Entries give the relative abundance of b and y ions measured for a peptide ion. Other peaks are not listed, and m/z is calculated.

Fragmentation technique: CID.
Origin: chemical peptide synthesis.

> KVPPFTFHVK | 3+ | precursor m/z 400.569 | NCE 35
{"mz": 972.530, "int": 1} (y(8))
{"mz": 954.520, "int": 1} (b(8))
{"mz": 875.477, "int": 4} (y(7))
{"mz": 817.461, "int": 1} (b(7))
{"mz": 778.425, "int": 2} (y(6))
{"mz": 670.392, "int": 2} (b(6))
{"mz": 631.356, "int": 29} (y(5))
{"mz": 569.345, "int": 12} (b(5))
{"mz": 536.303, "int": 33} (y(9)++)
{"mz": 530.309, "int": 25} (y(4))
{"mz": 527.298, "int": 10} (b(9)++)
{"mz": 486.769, "int": 100} (y(8)++)
{"mz": 477.763, "int": 36} (b(8)++)
{"mz": 438.242, "int": 6} (y(7)++)
{"mz": 422.276, "int": 22} (b(4))
{"mz": 409.234, "int": 1} (b(7)++)
{"mz": 383.240, "int": 19} (y(3))
{"mz": 335.700, "int": 4} (b(6)++)
{"mz": 325.223, "int": 8} (b(3))
{"mz": 316.182, "int": 20} (y(5)++)
{"mz": 285.176, "int": 1} (b(5)++)
{"mz": 265.658, "int": 6} (y(4)++)
{"mz": 246.181, "int": 6} (y(2))
{"mz": 228.171, "int": 7} (b(2))
{"mz": 192.124, "int": 1} (y(3)++)
{"mz": 163.115, "int": 1} (b(3)++)
{"mz": 147.113, "int": 5} (y(1))

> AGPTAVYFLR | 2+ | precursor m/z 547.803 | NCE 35
{"mz": 1023.562, "int": 1} (y(9))
{"mz": 966.541, "int": 1} (y(8))
{"mz": 920.488, "int": 5} (b(9))
{"mz": 869.488, "int": 4} (y(7))
{"mz": 807.404, "int": 4} (b(8))
{"mz": 768.440, "int": 17} (y(6))
{"mz": 697.403, "int": 46} (y(5))
{"mz": 660.335, "int": 8} (b(7))
{"mz": 598.335, "int": 36} (y(4))
{"mz": 512.285, "int": 6} (y(9)++)
{"mz": 497.272, "int": 21} (b(6))
{"mz": 483.774, "int": 100} (y(8)++)
{"mz": 435.271, "int": 13} (y(3))
{"mz": 435.248, "int": 13} (y(7)++)
{"mz": 398.203, "int": 17} (b(5))
{"mz": 384.724, "int": 1} (y(6)++)
{"mz": 349.205, "int": 1} (y(5)++)
{"mz": 327.166, "int": 4} (b(4))
{"mz": 288.203, "int": 4} (y(2))
{"mz": 226.119, "int": 1} (b(3))
{"mz": 175.119, "int": 2} (y(1))

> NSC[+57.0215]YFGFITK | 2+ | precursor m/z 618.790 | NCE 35
{"mz": 1122.529, "int": 2} (y(9))
{"mz": 1090.466, "int": 20} (b(9))
{"mz": 1035.497, "int": 87} (y(8))
{"mz": 989.419, "int": 17} (b(8))
{"mz": 876.334, "int": 60} (b(7))
{"mz": 875.466, "int": 100} (y(7))
{"mz": 729.266, "int": 9} (b(6))
{"mz": 712.403, "int": 86} (y(6))
{"mz": 672.245, "int": 18} (b(5))
{"mz": 565.334, "int": 63} (y(5))
{"mz": 561.768, "int": 54} (y(9)++)
{"mz": 525.176, "int": 19} (b(4))
{"mz": 518.252, "int": 57} (y(8)++)
{"mz": 508.313, "int": 21} (y(4))
{"mz": 362.113, "int": 38} (b(3))
{"mz": 361.245, "int": 25} (y(3))
{"mz": 248.160, "int": 23} (y(2))
{"mz": 202.082, "int": 13} (b(2))

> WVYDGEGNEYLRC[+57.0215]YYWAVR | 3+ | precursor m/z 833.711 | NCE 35
{"mz": 1935.881, "int": 1} (y(15))
{"mz": 1482.665, "int": 1} (b(12))
{"mz": 1286.646, "int": 1} (y(9))
{"mz": 1163.007, "int": 7} (b(18)++)
{"mz": 1157.023, "int": 10} (y(18)++)
{"mz": 1113.473, "int": 8} (b(17)++)
{"mz": 1077.954, "int": 11} (b(16)++)
{"mz": 1050.416, "int": 3} (b(9))
{"mz": 1025.957, "int": 100} (y(16)++)
{"mz": 1017.461, "int": 10} (y(7))
{"mz": 984.915, "int": 12} (b(15)++)
{"mz": 939.933, "int": 31} (y(14)++)
{"mz": 903.383, "int": 10} (b(14)++)
{"mz": 875.412, "int": 91} (y(13)++)
{"mz": 857.430, "int": 6} (y(6))
{"mz": 846.901, "int": 10} (y(12)++)
{"mz": 821.851, "int": 33} (b(13)++)
{"mz": 807.331, "int": 30} (b(7))
{"mz": 750.309, "int": 18} (b(6))
{"mz": 741.836, "int": 10} (b(12)++)
{"mz": 725.358, "int": 23} (y(10)++)
{"mz": 694.367, "int": 19} (y(5))
{"mz": 643.827, "int": 8} (y(9)++)
{"mz": 621.267, "int": 4} (b(5))
{"mz": 587.285, "int": 17} (y(8)++)
{"mz": 564.245, "int": 15} (b(4))
{"mz": 531.304, "int": 10} (y(4))
{"mz": 509.234, "int": 4} (y(7)++)
{"mz": 449.218, "int": 6} (b(3))
{"mz": 429.219, "int": 3} (y(6)++)
{"mz": 347.687, "int": 2} (y(5)++)
{"mz": 345.224, "int": 7} (y(3))
{"mz": 286.155, "int": 19} (b(2))
{"mz": 274.187, "int": 2} (y(2))

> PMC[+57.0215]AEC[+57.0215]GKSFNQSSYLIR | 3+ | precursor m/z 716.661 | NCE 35
{"mz": 1559.763, "int": 1} (y(13))
{"mz": 1342.711, "int": 1} (y(11))
{"mz": 1282.501, "int": 1} (b(11))
{"mz": 1214.616, "int": 9} (y(10))
{"mz": 1168.458, "int": 1} (b(10))
{"mz": 1127.584, "int": 4} (y(9))
{"mz": 1021.390, "int": 2} (b(9))
{"mz": 987.431, "int": 4} (b(17)++)
{"mz": 980.516, "int": 10} (y(8))
{"mz": 960.441, "int": 100} (y(16)++)
{"mz": 934.358, "int": 8} (b(8))
{"mz": 930.889, "int": 5} (b(16)++)
{"mz": 880.425, "int": 42} (y(15)++)
{"mz": 874.347, "int": 35} (b(15)++)
{"mz": 866.473, "int": 13} (y(7))
{"mz": 844.907, "int": 19} (y(14)++)
{"mz": 806.263, "int": 5} (b(7))
{"mz": 792.816, "int": 5} (b(14)++)
{"mz": 780.385, "int": 24} (y(13)++)
{"mz": 749.300, "int": 8} (b(13)++)
{"mz": 749.242, "int": 8} (b(6))
{"mz": 738.414, "int": 17} (y(6))
{"mz": 671.859, "int": 12} (y(11)++)
{"mz": 651.382, "int": 15} (y(5))
{"mz": 641.754, "int": 10} (b(11)++)
{"mz": 607.812, "int": 2} (y(10)++)
{"mz": 589.211, "int": 8} (b(5))
{"mz": 584.733, "int": 4} (b(10)++)
{"mz": 564.350, "int": 6} (y(4))
{"mz": 564.296, "int": 6} (y(9)++)
{"mz": 511.199, "int": 1} (b(9)++)
{"mz": 490.762, "int": 3} (y(8)++)
{"mz": 467.683, "int": 1} (b(8)++)
{"mz": 460.168, "int": 6} (b(4))
{"mz": 401.287, "int": 27} (y(3))
{"mz": 389.131, "int": 7} (b(3))
{"mz": 326.195, "int": 1} (y(5)++)
{"mz": 288.203, "int": 6} (y(2))
{"mz": 229.101, "int": 4} (b(2))
{"mz": 201.147, "int": 1} (y(3)++)

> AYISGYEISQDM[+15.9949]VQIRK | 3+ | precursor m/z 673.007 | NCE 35
{"mz": 1374.588, "int": 1} (b(12))
{"mz": 1227.553, "int": 1} (b(11))
{"mz": 1120.578, "int": 1} (y(9))
{"mz": 1112.526, "int": 1} (b(10))
{"mz": 1033.546, "int": 1} (y(8))
{"mz": 984.467, "int": 1} (b(9))
{"mz": 973.488, "int": 2} (y(16)++)
{"mz": 935.954, "int": 1} (b(16)++)
{"mz": 905.487, "int": 1} (y(7))
{"mz": 897.435, "int": 1} (b(8))
{"mz": 891.956, "int": 100} (y(15)++)
{"mz": 835.414, "int": 98} (y(14)++)
{"mz": 791.898, "int": 32} (y(13)++)
{"mz": 790.460, "int": 1} (y(6))
{"mz": 784.351, "int": 1} (b(7))
{"mz": 763.388, "int": 10} (y(12)++)
{"mz": 681.856, "int": 1} (y(11)++)
{"mz": 655.309, "int": 5} (b(6))
{"mz": 643.425, "int": 1} (y(5))
{"mz": 617.335, "int": 3} (y(10)++)
{"mz": 560.793, "int": 2} (y(9)++)
{"mz": 544.357, "int": 1} (y(4))
{"mz": 517.277, "int": 1} (y(8)++)
{"mz": 492.245, "int": 1} (b(5))
{"mz": 453.247, "int": 1} (y(7)++)
{"mz": 435.224, "int": 4} (b(4))
{"mz": 416.298, "int": 1} (y(3))
{"mz": 395.734, "int": 1} (y(6)++)
{"mz": 348.192, "int": 6} (b(3))
{"mz": 322.216, "int": 1} (y(5)++)
{"mz": 303.214, "int": 2} (y(2))
{"mz": 235.108, "int": 12} (b(2))

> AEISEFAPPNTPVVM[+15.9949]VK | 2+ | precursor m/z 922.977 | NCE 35
{"mz": 1698.841, "int": 1} (b(16))
{"mz": 1599.772, "int": 1} (b(15))
{"mz": 1531.782, "int": 1} (y(14))
{"mz": 1452.737, "int": 2} (b(14))
{"mz": 1444.750, "int": 1} (y(13))
{"mz": 1353.668, "int": 1} (b(13))
{"mz": 1315.708, "int": 4} (y(12))
{"mz": 1254.600, "int": 1} (b(12))
{"mz": 1168.639, "int": 13} (y(11))
{"mz": 1157.547, "int": 4} (b(11))
{"mz": 1097.602, "int": 100} (y(10))
{"mz": 1056.500, "int": 1} (b(10))
{"mz": 1000.550, "int": 3} (y(9))
{"mz": 942.457, "int": 1} (b(9))
{"mz": 903.497, "int": 1} (y(8))
{"mz": 887.458, "int": 1} (y(16)++)
{"mz": 845.404, "int": 2} (b(8))
{"mz": 822.937, "int": 1} (y(15)++)
{"mz": 789.454, "int": 2} (y(7))
{"mz": 766.395, "int": 1} (y(14)++)
{"mz": 748.351, "int": 26} (b(7))
{"mz": 688.406, "int": 6} (y(6))
{"mz": 677.314, "int": 4} (b(6))
{"mz": 658.358, "int": 1} (y(12)++)
{"mz": 591.353, "int": 1} (y(5))
{"mz": 584.823, "int": 1} (y(11)++)
{"mz": 549.305, "int": 4} (y(10)++)
{"mz": 530.246, "int": 2} (b(5))
{"mz": 492.285, "int": 2} (y(4))
{"mz": 452.252, "int": 1} (y(8)++)
{"mz": 401.203, "int": 1} (b(4))
{"mz": 393.217, "int": 2} (y(3))
{"mz": 314.171, "int": 1} (b(3))

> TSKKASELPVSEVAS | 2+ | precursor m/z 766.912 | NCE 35
{"mz": 1427.774, "int": 1} (b(14))
{"mz": 1356.737, "int": 1} (b(13))
{"mz": 1344.737, "int": 1} (y(13))
{"mz": 1257.668, "int": 6} (b(12))
{"mz": 1216.642, "int": 4} (y(12))
{"mz": 1128.626, "int": 5} (b(11))
{"mz": 1088.547, "int": 2} (y(11))
{"mz": 1041.594, "int": 22} (b(10))
{"mz": 1017.510, "int": 3} (y(10))
{"mz": 942.525, "int": 3} (b(9))
{"mz": 930.478, "int": 1} (y(9))
{"mz": 845.473, "int": 70} (b(8))
{"mz": 801.435, "int": 15} (y(8))
{"mz": 732.389, "int": 18} (b(7))
{"mz": 716.388, "int": 2} (y(14)++)
{"mz": 714.391, "int": 100} (b(14)++)
{"mz": 688.351, "int": 37} (y(7))
{"mz": 678.872, "int": 70} (b(13)++)
{"mz": 672.872, "int": 6} (y(13)++)
{"mz": 629.338, "int": 20} (b(12)++)
{"mz": 603.346, "int": 4} (b(6))
{"mz": 591.298, "int": 2} (y(6))
{"mz": 564.817, "int": 2} (b(11)++)
{"mz": 521.301, "int": 4} (b(10)++)
{"mz": 516.314, "int": 6} (b(5))
{"mz": 492.230, "int": 2} (y(5))
{"mz": 471.766, "int": 1} (b(9)++)
{"mz": 445.277, "int": 3} (b(4))
{"mz": 423.240, "int": 1} (b(8)++)
{"mz": 405.198, "int": 1} (y(4))
{"mz": 317.182, "int": 2} (b(3))
{"mz": 276.155, "int": 1} (y(3))